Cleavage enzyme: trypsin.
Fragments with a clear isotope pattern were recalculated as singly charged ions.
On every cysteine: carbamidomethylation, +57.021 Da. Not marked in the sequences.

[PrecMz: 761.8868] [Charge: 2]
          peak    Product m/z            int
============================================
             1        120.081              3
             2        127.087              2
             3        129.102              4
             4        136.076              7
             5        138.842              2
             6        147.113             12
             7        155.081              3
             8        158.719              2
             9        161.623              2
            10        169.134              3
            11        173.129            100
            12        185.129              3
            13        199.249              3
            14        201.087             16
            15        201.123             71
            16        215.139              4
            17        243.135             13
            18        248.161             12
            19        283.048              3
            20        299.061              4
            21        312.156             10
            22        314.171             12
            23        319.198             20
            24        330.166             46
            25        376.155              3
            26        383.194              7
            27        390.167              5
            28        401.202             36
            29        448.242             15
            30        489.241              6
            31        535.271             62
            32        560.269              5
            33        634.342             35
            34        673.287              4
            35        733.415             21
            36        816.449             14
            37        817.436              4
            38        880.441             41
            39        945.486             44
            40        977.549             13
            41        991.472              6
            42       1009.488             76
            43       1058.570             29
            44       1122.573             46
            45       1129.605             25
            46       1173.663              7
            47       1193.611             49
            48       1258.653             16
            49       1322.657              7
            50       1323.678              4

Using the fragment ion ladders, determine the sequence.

For the precursor at m/z 761.8868 in charge state 2+, the neutral mass is 1521.759 Da.

y ladder, starting at 19.018 for water plus a proton, read from the C-terminus:
y1 147.113: +128.095 = K
y2 248.161: +101.048 = T
y3 319.198: +71.037 = A
y4 448.242: +129.044 = E
y5 535.271: +87.029 = S
y6 634.342: +99.071 = V
y7 733.415: +99.073 = V
y8 880.441: +147.026 = M(+15.99)
y9 1009.488: +129.047 = E
y10 1122.573: +113.085 = L/I
y11 1193.611: +71.038 = A
y12 1322.657: +129.046 = E
MH+ exceeds the last y ion by 200.11, corresponding to possibly L/I + S, or T + V

Starting from a proton (1.007), the b series reads from the N-terminus:
b2 201.123: +200.116 = possibly L/I + S, or T + V
b3 330.166: +129.043 = E
b4 401.202: +71.036 = A

These steps get as far as {200.116}EALEM(+15.99)VVSEATK, leaving the gaps open. Any L could be I.

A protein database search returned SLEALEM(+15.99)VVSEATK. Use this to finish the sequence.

200.116 = SL (calculated 200.116)
Peptide mass: 1521.760 Da (calculated).

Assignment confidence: 99%
Annotation: 129.102 = y1-H2O; 147.113 = y1; 173.129 = a2; 185.129 = internal-AL; 201.087 = internal-EA; 201.123 = b2; 215.139 = internal-LE-CO; 243.135 = internal-LE; 248.161 = y2; 312.156 = b3-H2O; 314.171 = internal-LEA; 319.198 = y3; 330.166 = b3; 376.155 = internal-EM(+15.99)V; 383.194 = b4-H2O; 390.167 = internal-LEM(+15.99); 401.202 = b4; 448.242 = y4; 489.241 = internal-LEM(+15.99)V; 535.271 = y5; 634.342 = y6; 733.415 = y7; 816.449 = y8-CH4SO; 880.441 = y8; 945.486 = y9-CH4SO; 991.472 = y9-H2O; 1009.488 = y9; 1058.570 = y10-CH4SO; 1122.573 = y10; 1129.605 = y11-CH4SO; 1193.611 = y11; 1258.653 = y12-CH4SO; 1322.657 = y12